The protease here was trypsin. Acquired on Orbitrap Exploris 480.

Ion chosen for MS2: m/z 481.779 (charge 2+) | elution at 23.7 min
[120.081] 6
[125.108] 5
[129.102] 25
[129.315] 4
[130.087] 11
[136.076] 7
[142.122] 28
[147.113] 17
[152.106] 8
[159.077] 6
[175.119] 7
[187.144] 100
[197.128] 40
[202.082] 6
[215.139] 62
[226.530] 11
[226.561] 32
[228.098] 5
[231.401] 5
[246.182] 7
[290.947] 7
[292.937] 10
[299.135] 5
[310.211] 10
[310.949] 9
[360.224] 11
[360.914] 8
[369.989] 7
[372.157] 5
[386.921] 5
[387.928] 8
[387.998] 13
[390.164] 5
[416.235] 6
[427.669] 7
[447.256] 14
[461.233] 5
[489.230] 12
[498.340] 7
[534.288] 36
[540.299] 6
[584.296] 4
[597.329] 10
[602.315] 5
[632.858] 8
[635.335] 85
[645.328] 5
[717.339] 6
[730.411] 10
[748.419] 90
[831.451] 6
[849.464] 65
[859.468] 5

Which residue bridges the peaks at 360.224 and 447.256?
For a gap of 87.032, the match is serine (S), with residue mass 87.032.

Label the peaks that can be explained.
y1+ +K (147.113); y2+ +V (246.182); y3+ +N (360.224); y4+ +S (447.256); y5+ +S (534.288); y6+ +T (635.335); y7+ +L (748.419); y8+ +T (849.464); b2+ +IT (215.139); y1-H2O+ (129.102); y1-NH3+ (130.087); y7-H2O+ (730.411); y8-H2O+ (831.451); y8-H2O++ (416.235); b2-H2O+ (197.128); b3-H2O+ (310.211); a2+ (187.144); internal SN (202.082); internal TSSN (390.164)

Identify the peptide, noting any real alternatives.
ITLTSSNVK (very high)

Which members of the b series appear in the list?
b2.